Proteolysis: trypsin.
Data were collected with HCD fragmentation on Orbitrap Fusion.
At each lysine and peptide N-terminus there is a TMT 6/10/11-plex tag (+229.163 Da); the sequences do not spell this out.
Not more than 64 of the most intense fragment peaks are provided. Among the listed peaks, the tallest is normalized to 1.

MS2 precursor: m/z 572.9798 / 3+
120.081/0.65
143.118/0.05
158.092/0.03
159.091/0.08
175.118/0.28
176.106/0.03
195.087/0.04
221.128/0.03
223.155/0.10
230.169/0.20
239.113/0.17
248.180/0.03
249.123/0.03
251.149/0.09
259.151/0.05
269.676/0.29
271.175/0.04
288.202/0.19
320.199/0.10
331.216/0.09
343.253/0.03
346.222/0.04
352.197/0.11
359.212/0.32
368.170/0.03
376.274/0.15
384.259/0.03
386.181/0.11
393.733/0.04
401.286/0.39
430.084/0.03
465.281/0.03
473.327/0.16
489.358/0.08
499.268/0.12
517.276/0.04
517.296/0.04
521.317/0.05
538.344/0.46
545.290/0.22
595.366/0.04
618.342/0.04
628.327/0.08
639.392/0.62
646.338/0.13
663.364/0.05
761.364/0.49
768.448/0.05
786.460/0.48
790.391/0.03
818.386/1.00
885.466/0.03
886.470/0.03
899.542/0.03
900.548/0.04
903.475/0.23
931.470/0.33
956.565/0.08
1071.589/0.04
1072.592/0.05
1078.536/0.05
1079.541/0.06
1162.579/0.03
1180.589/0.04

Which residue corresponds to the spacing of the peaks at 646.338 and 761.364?
The spacing of 115.026 matches aspartate (D), whose residue mass is 115.027.

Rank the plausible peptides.
EWTDGLFTHILR
Estimated probability: 99%
Next best: nothing close

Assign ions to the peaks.
immonium F (120.081), y1-NH3+ (158.092), immonium W (159.091), y1+ (175.118), int. FT-CO (221.128), int. HI-CO (223.155), intact tag (230.169), int. TH (239.113), int. FT (249.123), int. HI (251.149), y4++ (269.676), y2-NH3+ (271.175), y2+ (288.202), y5++ (320.199), a1+ (331.216), int. THI (352.197), b1+ (359.212), int. FTH-H2O (368.170), y3-NH3+ (384.259), int. FTH (386.181), y6++ (393.733), y3+ (401.286), int. THIL (465.281), int. LFTH (499.268), a2+ (517.296), y4-NH3+ (521.317), y4+ (538.344), b2+ (545.290), a3+ (618.342), b3-H2O+ (628.327), y5+ (639.392), b3+ (646.338), b4+ (761.364), y6-H2O+ (768.448), y6+ (786.460), a5+ (790.391), b5+ (818.386), y7+ (899.542), a6+ (903.475), b6+ (931.470), y8+ (956.565), y9+ (1071.589), y9+ iso1 (1072.592), b7+ (1078.536), b7+ iso1 (1079.541)

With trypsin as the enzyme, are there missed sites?
Missed cleavages: none.